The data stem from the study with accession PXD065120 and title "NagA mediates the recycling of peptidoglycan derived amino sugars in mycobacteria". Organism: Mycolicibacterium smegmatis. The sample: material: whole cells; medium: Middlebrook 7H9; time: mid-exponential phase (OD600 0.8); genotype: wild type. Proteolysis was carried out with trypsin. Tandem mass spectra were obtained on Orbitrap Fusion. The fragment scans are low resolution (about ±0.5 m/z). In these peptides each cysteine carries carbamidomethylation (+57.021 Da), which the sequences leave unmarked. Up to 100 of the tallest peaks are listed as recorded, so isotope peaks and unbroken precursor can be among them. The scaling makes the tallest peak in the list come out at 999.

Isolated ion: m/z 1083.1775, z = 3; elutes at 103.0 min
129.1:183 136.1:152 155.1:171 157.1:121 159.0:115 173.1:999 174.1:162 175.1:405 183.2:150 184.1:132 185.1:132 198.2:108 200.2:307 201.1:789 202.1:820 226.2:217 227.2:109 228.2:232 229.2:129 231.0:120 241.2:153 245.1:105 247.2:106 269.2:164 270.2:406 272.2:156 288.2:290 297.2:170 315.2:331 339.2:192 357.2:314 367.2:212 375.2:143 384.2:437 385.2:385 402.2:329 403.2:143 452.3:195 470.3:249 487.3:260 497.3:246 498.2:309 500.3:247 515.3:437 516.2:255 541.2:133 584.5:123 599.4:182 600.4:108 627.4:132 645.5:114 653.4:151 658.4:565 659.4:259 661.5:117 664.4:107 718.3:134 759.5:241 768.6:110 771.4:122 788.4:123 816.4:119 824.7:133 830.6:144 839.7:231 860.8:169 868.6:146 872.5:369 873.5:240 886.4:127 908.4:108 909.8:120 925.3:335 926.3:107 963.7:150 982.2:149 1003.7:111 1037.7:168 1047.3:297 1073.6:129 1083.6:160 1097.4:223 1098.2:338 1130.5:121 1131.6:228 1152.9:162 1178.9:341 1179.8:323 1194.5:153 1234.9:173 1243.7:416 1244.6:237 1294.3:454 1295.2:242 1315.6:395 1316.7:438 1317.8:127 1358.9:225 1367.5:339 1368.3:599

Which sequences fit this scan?
SLSNIFTEYTEDLGHPQPSSGDLTPWAER
Confidence: 99%

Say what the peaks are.
136.1: immonium Y
157.1: y1-H2O
159.0: immonium W
173.1: a2
175.1: y1
201.1: b2
270.2: b3-H2O
288.2: b3
375.2: y3
384.2: b4-H2O
402.2: b4
487.3: a5
497.3: b5-H2O
498.2: b5-NH3
515.3: b5
658.4: y5
659.4: y5 iso1
759.5: y6
839.7: y15++
872.5: y7
873.5: y7 iso1
982.2: y18++
1131.6: y10
1178.9: y21++
1315.6: y12
1367.5: y24++